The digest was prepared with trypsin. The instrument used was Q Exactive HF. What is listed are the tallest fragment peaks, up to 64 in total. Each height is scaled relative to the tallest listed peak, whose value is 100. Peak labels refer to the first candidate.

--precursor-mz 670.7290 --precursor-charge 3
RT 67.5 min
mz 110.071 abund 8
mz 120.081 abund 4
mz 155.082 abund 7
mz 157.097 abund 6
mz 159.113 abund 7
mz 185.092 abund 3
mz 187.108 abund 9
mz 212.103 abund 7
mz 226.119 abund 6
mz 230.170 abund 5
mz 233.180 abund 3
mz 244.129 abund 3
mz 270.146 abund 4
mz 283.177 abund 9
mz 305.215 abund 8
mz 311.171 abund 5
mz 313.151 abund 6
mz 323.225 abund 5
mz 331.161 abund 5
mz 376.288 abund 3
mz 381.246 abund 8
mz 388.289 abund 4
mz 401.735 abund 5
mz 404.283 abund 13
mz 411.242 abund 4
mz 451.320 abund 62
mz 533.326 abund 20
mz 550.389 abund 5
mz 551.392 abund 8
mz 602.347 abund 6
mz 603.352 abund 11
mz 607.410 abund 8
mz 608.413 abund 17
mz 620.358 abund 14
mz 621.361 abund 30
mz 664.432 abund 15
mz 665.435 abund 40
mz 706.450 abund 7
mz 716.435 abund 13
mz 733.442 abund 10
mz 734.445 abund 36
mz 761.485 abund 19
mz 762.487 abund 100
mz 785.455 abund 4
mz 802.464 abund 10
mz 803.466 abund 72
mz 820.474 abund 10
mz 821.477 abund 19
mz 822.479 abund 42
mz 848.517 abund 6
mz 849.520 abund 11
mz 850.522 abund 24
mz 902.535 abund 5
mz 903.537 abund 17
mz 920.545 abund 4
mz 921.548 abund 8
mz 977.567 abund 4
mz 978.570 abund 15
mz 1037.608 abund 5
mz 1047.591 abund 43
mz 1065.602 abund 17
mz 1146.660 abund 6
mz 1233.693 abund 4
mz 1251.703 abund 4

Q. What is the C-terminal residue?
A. K (lysine).

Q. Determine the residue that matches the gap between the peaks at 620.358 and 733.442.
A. The residue mass of leucine or isoleucine (L/I) is 113.084, which matches the gap of 113.084.

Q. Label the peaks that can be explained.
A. 451.32 y1 +K[TMTpro], 550.39 y2 +V, 607.41 y3 +G, 664.43 y4 +G, 761.49 y5 +P, 381.25 y5++, 848.52 y6 +S, 404.28 b1 +[TMTpro]-V, 533.33 b2 +E, 620.36 b3 +S, 733.44 b4 +I, 820.47 b5 +S, 602.35 b3-H2O, 802.46 b5-H2O, 376.29 a1, 212.10 internal PGG, 226.12 internal SVG-H2O, 244.13 internal SVG, 311.17 internal PGGV, 331.16 internal SVGS, 305.22 cleaved tag

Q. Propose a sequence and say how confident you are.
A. [TMTpro]-VESISVGSVSPGGVK[TMTpro]
Confidence: near certain

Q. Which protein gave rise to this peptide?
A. Erythrocyte membrane protein band 4.1-like 3 (Epb41l3, A6KF70), residues 971 to 985 (not unique: other genes encoding it, 2).